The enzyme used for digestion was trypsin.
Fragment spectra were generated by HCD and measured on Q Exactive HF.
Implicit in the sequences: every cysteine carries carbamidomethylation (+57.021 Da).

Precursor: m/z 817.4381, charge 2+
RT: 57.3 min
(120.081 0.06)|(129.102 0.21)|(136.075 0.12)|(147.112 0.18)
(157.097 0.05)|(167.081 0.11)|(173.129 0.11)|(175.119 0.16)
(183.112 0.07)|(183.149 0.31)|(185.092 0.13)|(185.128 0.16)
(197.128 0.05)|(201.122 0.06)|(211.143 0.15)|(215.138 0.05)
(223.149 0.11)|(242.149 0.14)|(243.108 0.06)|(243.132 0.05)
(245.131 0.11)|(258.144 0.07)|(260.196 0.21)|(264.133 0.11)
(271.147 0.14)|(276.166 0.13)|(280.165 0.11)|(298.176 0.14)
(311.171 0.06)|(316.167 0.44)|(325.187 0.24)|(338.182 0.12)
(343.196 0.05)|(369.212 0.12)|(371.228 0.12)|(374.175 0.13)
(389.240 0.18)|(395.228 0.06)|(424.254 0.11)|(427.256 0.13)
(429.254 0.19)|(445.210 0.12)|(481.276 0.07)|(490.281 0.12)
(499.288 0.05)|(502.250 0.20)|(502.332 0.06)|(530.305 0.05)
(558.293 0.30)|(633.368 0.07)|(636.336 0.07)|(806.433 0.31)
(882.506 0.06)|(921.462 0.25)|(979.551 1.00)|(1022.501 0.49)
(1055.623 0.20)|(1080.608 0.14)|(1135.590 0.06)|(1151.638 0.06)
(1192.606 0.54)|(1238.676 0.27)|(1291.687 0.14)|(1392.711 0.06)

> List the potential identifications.
#1 GALTVGITN[Deamidated]TVGSSISR 0.99

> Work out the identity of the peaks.
1192.606,y12
1022.501,y10
806.433,y8
921.462,y9
325.187,b4-18
175.119,y1
1291.687,y13
242.149,b3
371.228,internal LTVG
424.254,b5-18
481.276,b6-18
258.144,internal TVG
1135.590,y11
1392.711,y14
343.196,b4
499.288,b6

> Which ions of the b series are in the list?
b3, b4 and b6.

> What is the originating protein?
Glutamine--fructose-6-phosphate aminotransferase [isomerizing] 1 (Gfpt1, P47856), residues 456 to 472; the same sequence is also encoded elsewhere (other genes: 1).